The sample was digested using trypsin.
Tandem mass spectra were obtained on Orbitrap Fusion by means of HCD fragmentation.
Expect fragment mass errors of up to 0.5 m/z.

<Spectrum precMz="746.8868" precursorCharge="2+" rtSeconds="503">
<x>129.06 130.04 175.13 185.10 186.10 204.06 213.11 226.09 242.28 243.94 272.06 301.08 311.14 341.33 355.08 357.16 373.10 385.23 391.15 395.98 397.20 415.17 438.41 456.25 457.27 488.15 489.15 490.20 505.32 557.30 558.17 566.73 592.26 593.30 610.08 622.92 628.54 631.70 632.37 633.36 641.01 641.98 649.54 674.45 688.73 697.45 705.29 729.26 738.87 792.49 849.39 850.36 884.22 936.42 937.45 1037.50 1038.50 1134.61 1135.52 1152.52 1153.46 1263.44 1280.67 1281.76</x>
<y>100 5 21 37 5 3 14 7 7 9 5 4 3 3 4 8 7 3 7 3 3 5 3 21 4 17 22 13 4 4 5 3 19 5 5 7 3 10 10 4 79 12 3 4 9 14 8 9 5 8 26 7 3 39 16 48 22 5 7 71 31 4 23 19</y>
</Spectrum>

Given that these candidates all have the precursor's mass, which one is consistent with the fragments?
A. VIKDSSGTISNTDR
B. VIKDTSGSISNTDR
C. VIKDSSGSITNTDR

Option B: VIKDTSGSISNTDR. Matching b and y ions: 13 for A, 17 for B and 11 for C.

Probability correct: 0.99
Peak labels: y1 at 175.13 | a2 at 185.10 | b2 at 213.11 | y2-H2O at 272.06 | b3 at 341.33 | y3-H2O at 373.10 | y3 at 391.15 | b4 at 456.25 | b4 13C at 457.27 | y4-NH3 at 488.15 | y4 at 505.32 | b5 at 557.30 | y5 at 592.26 | y5 13C at 593.30 | y12²⁺ at 641.01 | y13²⁺ at 697.45 | y6 at 705.29 | y7 at 792.49 | y8 at 849.39 | y8 13C at 850.36 | y9 at 936.42 | y9 13C at 937.45 | y10 at 1037.50 | y10 13C at 1038.50 | y11-H2O at 1134.61 | y11-NH3 at 1135.52 | y11 at 1152.52 | y11 13C at 1153.46 | y12 at 1280.67 | y12 13C at 1281.76